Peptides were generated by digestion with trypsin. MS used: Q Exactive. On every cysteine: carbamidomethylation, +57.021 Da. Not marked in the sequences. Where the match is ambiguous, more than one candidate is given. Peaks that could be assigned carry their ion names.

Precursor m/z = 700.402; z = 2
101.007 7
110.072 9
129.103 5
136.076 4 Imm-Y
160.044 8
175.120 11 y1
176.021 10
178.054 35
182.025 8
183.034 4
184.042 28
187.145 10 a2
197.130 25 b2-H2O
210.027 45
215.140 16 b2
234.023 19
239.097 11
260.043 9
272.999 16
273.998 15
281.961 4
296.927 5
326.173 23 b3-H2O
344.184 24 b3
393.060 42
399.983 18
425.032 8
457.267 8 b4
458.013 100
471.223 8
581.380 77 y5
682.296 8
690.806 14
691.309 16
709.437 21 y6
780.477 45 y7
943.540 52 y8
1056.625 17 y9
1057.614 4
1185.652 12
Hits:
#1 LTELYAQPPVLR (prob. 99%)
Modified residues: none; Molecular formula: C65H106N16O18; Theoretical neutral mass: 1398.7871 Da; Matched intensity: 42%; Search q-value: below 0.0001